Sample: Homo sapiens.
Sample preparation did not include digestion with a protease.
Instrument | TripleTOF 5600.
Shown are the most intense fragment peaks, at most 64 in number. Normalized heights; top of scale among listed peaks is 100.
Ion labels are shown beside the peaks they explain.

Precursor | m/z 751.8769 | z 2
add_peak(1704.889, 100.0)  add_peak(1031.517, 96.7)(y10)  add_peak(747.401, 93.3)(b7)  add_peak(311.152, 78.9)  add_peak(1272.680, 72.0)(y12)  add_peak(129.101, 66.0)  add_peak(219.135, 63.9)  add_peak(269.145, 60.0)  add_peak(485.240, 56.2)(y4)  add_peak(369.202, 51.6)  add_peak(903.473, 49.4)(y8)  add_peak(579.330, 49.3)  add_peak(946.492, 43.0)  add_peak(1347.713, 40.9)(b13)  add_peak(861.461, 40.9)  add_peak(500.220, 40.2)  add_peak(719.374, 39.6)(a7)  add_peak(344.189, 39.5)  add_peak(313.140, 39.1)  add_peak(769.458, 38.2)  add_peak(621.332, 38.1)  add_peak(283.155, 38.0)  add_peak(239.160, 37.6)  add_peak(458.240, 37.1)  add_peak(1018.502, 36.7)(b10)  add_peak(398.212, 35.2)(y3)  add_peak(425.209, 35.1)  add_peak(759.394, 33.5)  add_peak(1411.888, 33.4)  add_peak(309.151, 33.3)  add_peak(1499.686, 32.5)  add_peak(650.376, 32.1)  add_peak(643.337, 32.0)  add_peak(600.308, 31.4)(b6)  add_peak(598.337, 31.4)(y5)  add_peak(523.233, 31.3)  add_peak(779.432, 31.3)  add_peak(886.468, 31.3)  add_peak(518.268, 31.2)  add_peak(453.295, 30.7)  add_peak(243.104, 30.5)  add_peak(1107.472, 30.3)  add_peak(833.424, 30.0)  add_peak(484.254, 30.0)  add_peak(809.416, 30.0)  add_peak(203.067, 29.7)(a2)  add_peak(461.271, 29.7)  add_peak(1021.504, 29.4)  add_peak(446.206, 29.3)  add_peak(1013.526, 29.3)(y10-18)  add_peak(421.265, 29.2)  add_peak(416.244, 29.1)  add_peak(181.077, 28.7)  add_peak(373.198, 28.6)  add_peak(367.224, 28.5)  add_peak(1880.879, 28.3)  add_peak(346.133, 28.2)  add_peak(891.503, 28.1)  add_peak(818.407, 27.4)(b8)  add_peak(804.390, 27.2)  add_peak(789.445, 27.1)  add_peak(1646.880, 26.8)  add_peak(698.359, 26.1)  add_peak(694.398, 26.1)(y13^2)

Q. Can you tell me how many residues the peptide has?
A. Residue count: 14.

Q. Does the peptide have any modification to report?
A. Negative.

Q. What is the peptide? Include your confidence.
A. DDLKGAFASLSELH
Match probability: 99%
Lower-ranked matches: n/a

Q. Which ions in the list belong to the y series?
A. y3, y4, y5, y8, y10, y12 and y13.